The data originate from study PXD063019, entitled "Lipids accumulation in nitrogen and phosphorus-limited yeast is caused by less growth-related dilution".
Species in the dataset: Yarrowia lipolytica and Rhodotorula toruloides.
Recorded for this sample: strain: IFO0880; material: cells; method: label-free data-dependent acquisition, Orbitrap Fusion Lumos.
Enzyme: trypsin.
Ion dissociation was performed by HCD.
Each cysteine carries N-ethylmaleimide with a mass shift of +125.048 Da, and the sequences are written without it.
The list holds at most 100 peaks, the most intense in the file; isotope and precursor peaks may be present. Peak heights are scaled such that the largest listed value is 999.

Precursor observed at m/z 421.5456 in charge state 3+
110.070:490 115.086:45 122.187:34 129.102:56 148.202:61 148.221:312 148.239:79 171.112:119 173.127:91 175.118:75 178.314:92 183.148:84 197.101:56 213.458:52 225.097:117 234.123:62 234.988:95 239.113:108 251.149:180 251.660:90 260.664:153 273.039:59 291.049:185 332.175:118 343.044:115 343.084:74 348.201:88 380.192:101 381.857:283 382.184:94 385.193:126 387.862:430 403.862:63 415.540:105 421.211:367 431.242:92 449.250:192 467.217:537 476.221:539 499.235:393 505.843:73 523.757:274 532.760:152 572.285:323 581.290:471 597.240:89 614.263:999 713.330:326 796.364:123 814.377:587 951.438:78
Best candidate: TPLHTVDNH(ox)GR (prob. 0.75) or anything else (prob. 0.25)
Observed mass: 1261.615 Da
Fragment annotation:
175.118 → y1
385.193 → y3
499.235 → y4
614.263 → y5
713.330 → y6
814.377 → y7
951.438 → y8
476.221 → y8 2+
532.760 → y9 2+
581.290 → y10 2+
387.862 → y10 3+
449.250 → b4
597.240 → y5-NH3
796.364 → y7-H2O
467.217 → y8-H2O 2+
523.757 → y9-H2O 2+
572.285 → y10-H2O 2+
431.242 → b4-H2O
171.112 → a2
415.540 → parent-H2O 3+
239.113 → int. HT
251.149 → int. LH
348.201 → int. PLH
110.070 → imm H